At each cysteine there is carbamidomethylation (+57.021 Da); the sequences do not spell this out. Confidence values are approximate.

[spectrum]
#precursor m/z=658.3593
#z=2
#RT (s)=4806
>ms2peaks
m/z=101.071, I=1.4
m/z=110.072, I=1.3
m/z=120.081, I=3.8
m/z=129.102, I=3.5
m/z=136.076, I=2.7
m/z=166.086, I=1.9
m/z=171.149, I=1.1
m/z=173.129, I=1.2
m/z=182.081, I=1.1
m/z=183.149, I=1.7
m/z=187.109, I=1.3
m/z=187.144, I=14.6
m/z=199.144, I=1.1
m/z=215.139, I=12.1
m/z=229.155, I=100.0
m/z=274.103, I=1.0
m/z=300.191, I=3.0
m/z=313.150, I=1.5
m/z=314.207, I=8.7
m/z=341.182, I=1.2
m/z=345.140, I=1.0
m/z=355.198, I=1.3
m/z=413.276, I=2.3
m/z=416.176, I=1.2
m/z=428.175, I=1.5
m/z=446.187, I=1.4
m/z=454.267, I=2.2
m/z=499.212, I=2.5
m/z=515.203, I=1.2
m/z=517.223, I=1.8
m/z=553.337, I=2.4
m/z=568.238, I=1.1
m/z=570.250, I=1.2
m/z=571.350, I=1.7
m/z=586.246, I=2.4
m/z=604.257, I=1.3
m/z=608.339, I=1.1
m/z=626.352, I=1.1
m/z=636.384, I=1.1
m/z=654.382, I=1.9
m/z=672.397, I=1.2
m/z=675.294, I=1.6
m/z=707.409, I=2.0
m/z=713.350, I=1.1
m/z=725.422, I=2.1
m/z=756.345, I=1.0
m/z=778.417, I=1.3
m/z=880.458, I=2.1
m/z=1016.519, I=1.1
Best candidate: TIVVSATASDAAPL
Confidence: confident, 99%
Calculated mass: 1314.7031 Da; Precursor error: +0.7 ppm; Intensity explained: 75%; Protein's organism: Homo sapiens; Observed mass: 1314.704 Da; Order taken from the database: T1-I2, S5-A6, A8-A11, P13-L14
Annotation:
y2 +PL 229.155
y3 +A 300.191
b2 +TI 215.139
b3 +V 314.207
b4 +V 413.276
b6 +SA 571.350
b7 +T 672.397
b11 1016.519
b6-H2O 553.337
b7-H2O 654.382
b8-H2O 725.422
a2 187.144
internal VV-CO 171.149
internal VS 187.109
internal VV 199.144
internal ASD 274.103
internal ASDA 345.140

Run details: Species of origin: Homo sapiens. Sample conditions: material: prefrontal cortex, sarkosyl-insoluble filament extract; clinical group: FTLD-TDP type C; extract: sarkosyl-insoluble, chymotrypsin digest; fraction: 3. Enzymatic digestion was performed using chymotrypsin. Instrument: Q Exactive Plus (fragmentation by HCD).